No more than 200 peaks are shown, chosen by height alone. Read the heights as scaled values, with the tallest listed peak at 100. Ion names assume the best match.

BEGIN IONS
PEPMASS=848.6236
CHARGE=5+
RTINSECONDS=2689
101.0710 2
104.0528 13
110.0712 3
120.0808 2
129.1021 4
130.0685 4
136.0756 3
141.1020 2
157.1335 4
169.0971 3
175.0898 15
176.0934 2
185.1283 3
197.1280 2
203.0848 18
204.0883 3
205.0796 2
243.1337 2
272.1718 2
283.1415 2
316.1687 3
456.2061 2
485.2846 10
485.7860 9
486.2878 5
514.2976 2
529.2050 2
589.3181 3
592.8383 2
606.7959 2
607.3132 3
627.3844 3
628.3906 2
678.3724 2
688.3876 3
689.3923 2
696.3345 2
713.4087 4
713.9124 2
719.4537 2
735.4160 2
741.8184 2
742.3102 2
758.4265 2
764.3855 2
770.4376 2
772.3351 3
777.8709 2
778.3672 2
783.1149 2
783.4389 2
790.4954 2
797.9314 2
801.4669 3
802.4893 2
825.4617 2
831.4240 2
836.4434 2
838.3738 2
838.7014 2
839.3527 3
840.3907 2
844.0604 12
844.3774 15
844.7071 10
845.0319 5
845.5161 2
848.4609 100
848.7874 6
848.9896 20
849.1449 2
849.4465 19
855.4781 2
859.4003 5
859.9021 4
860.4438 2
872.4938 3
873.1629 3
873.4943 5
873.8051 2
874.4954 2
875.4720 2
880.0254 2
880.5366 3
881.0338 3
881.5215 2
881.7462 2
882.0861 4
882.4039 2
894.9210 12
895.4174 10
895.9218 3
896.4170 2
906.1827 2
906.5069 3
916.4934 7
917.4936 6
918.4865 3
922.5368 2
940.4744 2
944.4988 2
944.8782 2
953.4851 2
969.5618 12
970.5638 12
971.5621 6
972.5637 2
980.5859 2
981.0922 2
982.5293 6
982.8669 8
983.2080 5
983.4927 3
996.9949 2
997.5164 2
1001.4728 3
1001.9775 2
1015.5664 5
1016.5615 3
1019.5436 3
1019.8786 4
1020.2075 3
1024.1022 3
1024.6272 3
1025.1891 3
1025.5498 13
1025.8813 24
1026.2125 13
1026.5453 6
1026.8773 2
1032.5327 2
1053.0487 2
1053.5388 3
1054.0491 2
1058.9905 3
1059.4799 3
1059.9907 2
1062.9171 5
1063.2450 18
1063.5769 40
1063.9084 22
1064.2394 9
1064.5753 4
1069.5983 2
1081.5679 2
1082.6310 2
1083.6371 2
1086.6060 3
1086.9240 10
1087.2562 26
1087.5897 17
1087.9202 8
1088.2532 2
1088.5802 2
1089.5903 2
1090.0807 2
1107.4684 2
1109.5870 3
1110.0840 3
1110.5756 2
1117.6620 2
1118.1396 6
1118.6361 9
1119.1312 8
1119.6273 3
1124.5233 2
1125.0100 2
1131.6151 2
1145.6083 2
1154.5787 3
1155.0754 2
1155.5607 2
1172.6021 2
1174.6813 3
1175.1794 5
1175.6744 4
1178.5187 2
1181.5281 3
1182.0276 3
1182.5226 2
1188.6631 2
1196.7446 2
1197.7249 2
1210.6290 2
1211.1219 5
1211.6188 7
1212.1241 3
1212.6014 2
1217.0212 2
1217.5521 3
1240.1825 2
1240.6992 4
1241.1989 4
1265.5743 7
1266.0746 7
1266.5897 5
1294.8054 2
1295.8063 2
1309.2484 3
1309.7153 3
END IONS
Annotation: immonium Q 101.0710 | immonium M 104.0528 | y1-H2O 129.1021 | immonium Y 136.0756 | b6-NH3 607.3132 | b12++ 678.3724 | y12++ 696.3345 | y13++ 777.8709 | y13++ iso1 778.3672 | y22+++ 844.0604 | b15++ 855.4781 | y14++ 859.4003 | y14++ iso1 859.9021 | y23+++ 881.7462 | y23+++ iso1 882.0861 | y15++ 894.9210 | y15++ iso1 895.4174 | y15++ iso2 895.9218 | y15++ iso3 896.4170 | y17++ 1001.4728 | y17++ iso1 1001.9775 | y18++ 1058.9905 | y20++ 1181.5281 | y20++ iso1 1182.0276 | y20++ iso2 1182.5226 | y22++ 1265.5743 | y22++ iso1 1266.0746
Best match: GNPLELLRLGYELQLPANMDNVAYYGRGPEENYADRK (possible, 60%)
Observed mass: 4238.082 Da
Probably mixed in: MAIENDVHMIGMSSLAAGHKVLLPALVEELAK (4+), giving b2 203.0848 | b3 316.1687 | y5 589.3181 | y6 688.3876 | y7 801.4669 | y9 969.5618 | y12 1294.8054

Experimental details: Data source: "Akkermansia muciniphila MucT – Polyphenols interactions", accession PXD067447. Source species: Akkermansia muciniphila ATCC BAA-835. Conditions of this sample: strain: MucT (ATCC BAA-835); material: cells; medium: basal medium; treatment: vehicle control; time: 21 h. The protease used was trypsin. Mass spectrometer Orbitrap Exploris 480, fragmentation HCD.